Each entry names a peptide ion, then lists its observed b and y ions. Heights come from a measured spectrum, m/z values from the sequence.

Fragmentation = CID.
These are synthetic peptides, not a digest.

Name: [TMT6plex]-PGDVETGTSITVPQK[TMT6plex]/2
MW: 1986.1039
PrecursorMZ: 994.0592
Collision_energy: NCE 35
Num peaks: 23
376.276 16 y1
499.271 28 b3
504.334 3 y2
598.340 6 b4
601.387 100 y3
700.456 10 y4
727.382 14 b5
801.503 12 y5
802.441 3 y13^2+
828.430 5 b6
885.452 4 b7
914.587 5 y6
1001.619 2 y7
1073.531 6 b9
1102.667 2 y8
1159.688 6 y9
1186.615 11 b10
1260.736 7 y10
1287.663 19 b11
1386.731 34 b12
1389.779 4 y11
1488.847 11 y12
1611.843 3 b14

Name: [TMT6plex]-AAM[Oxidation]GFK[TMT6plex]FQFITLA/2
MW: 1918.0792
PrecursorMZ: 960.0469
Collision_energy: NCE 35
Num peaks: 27
301.207 1 b1
372.244 3 b2
519.280 1 b3
540.817 4 b6^2+
576.301 1 b4
614.352 4 b7^2+
672.400 2 y9^2+
678.381 16 b8^2+
692.398 2 y6
700.911 1 y10^2+
723.370 4 b5
751.915 52 b9^2+
774.428 2 y11^2+
808.457 87 b10^2+
809.947 4 y12^2+
839.466 2 y7
858.981 100 b11^2+
915.523 61 b12^2+
1080.628 3 b6
1196.724 2 y8
1227.696 3 b7
1343.792 2 y9
1355.755 2 b8
1400.814 4 y10
1502.823 1 b9
1547.849 2 y11
1618.886 2 y12

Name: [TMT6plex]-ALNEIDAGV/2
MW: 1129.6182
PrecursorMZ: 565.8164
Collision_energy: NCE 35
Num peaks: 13
175.108 3 y2
246.145 2 y3
301.207 2 b1
361.172 5 y4
414.291 3 b2
474.256 3 y5
528.334 5 b3
657.377 7 b4
717.341 1 y7
770.461 100 b5
885.488 17 b6
956.525 16 b7
1013.547 6 b8

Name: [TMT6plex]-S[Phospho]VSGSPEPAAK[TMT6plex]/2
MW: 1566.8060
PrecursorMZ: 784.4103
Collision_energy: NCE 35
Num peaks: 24
376.276 25 y1
397.169 8 b1
447.313 11 y2
464.769 2 y7^2+
493.279 2 y8^2+
496.237 3 b2
518.350 3 y3
536.795 2 y9^2+
583.269 4 b3
586.330 2 y10^2+
615.403 71 y4
640.290 9 b4
727.323 100 b5
744.445 47 y5
824.375 5 b6
841.498 74 y6
928.530 11 y7
953.418 25 b7
985.552 17 y8
1050.471 1 b8
1072.584 19 y9
1121.508 3 b9
1171.652 12 y10
1192.545 8 b10

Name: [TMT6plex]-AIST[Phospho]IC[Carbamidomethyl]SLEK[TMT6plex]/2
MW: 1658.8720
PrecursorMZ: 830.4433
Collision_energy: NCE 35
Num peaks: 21
301.207 19 b1
376.276 81 y1
414.291 31 b2
433.236 2 y5^2+
489.778 3 y6^2+
501.323 18 b3
505.318 24 y2
580.285 23 y7^2+
618.402 72 y3
680.343 4 y9^2+
682.337 8 b4
705.434 24 y4
795.422 13 b5
865.465 73 y5
955.452 10 b6
978.549 100 y6
1042.484 3 b7
1159.563 7 y7
1246.595 15 y8
1284.611 25 b9
1359.679 8 y9

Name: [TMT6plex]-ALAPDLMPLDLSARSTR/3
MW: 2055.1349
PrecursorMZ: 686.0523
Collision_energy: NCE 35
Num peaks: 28
276.167 1 y2
301.207 13 b1
339.188 2 y6^2+
363.199 7 y3
395.730 100 y7^2+
414.291 19 b2
453.244 3 y8^2+
485.328 32 b3
509.786 1 y9^2+
519.300 1 y4
558.312 36 y10^2+
582.381 2 b4
590.337 2 y5
623.832 6 y11^2+
697.408 57 b5
737.888 4 y13^2+
786.414 28 y14^2+
790.453 15 y7
810.492 32 b6
821.933 17 y15^2+
847.479 9 b14^2+
878.475 26 y16^2+
890.995 6 b15^2+
905.480 5 y8
941.533 50 b7
1038.586 1 b8
1115.617 6 y10
1266.697 21 b10